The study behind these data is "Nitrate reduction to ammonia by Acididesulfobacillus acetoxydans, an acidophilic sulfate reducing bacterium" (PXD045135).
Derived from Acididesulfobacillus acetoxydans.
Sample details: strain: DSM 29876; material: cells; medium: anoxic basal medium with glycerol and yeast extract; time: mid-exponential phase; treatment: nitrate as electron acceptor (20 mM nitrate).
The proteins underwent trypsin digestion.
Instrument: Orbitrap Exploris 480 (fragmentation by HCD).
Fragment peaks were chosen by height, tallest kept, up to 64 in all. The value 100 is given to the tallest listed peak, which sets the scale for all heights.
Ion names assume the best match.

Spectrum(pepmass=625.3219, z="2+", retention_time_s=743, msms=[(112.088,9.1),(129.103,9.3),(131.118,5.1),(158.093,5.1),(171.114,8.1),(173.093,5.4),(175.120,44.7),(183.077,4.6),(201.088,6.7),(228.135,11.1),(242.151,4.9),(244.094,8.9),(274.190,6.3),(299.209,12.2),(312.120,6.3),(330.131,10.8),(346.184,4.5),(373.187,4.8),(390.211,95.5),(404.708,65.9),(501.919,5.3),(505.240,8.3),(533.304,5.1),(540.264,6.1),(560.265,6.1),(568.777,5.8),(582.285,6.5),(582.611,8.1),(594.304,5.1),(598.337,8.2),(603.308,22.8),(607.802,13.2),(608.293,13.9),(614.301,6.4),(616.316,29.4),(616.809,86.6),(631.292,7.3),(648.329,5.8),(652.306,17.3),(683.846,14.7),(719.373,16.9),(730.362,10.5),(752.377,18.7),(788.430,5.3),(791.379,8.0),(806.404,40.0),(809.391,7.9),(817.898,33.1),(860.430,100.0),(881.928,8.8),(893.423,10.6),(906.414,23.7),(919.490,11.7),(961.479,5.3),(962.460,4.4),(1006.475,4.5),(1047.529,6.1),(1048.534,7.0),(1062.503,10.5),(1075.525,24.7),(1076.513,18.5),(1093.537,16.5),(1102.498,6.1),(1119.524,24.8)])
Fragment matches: y1 +R at 175.120 | y3 +TN at 390.211 | y4 +D at 505.240 | y5 +F at 652.306 | y6^2 +R at 404.708 | y9^2 +GVD at 540.264 | y10^2 +G at 568.777 | b2 +LG at 171.114 | b3 +G at 228.135 | b6 +VDR at 598.337 | b8 +FD at 860.430 | b9 +T at 961.479 | b10 +N at 1075.525 | y1-17 at 158.093 | y3-17 at 373.187 | y6-17 at 791.379 | y7-17 at 906.414 | y9-17 at 1062.503 | y10-17 at 1119.524 | y10-17^2 at 560.265 | a10 at 1047.529 | p-18^2 at 616.316 | p-17^2 at 616.809 | immonium R-17 at 112.088
Matches:
1) LGGVDRFDTNR [high]
Mods: none
Monoisotopic mass: 1248.6211 Da
Protein match: Cell wall binding repeat 2 (DEACI_2069, A0A8S0WA60)
Position in protein: 254-264
Taxon: Acididesulfobacillus acetoxydans
Probable second peptide in the scan: EAEISGETGISR, 2+, precursor 624.81. Ions: b2 at 201.088 | b3 at 330.131 | y5 at 533.304 | y7 at 719.373 | y8 at 806.404 | y9 at 919.490 | y10 at 1048.534